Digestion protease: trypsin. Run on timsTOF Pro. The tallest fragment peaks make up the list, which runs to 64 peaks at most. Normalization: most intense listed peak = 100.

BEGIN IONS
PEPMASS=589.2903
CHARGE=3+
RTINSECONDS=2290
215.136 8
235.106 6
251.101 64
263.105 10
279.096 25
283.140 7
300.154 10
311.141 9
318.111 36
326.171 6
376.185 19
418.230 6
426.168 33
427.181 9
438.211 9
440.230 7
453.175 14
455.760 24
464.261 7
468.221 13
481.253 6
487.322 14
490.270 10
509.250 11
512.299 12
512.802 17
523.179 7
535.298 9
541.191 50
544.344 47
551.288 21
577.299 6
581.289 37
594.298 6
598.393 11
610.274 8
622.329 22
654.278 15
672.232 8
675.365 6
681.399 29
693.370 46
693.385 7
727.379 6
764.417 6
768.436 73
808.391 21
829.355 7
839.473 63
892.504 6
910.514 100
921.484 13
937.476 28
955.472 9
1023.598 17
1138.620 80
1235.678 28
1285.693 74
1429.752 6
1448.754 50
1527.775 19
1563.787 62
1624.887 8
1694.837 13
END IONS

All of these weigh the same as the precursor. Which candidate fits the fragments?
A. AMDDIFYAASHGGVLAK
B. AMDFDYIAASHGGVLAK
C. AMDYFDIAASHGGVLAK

Option: C; peptide: AMDYFDIAASHGGVLAK.

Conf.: firm
Explained peaks:
m/z 910.51: y10
m/z 1138.62: y12
m/z 1285.69: y13
m/z 768.44: y8
m/z 251.10: internal DY-28
m/z 839.47: y9
m/z 1563.79: y15
m/z 1448.75: y14
m/z 541.19: internal DYFD
m/z 544.34: y6
m/z 318.11: b3
m/z 426.17: internal DYF
m/z 681.40: y7
m/z 279.10: internal DY
m/z 455.76: y10^2+
m/z 376.19: internal FDI
m/z 1023.60: y11
m/z 487.32: y5
m/z 1694.84: y16
m/z 512.30: y11^2+
m/z 263.11: internal FD
m/z 300.15: internal DIA
m/z 311.14: internal YF
m/z 892.50: y10-18
m/z 235.11: internal FD-28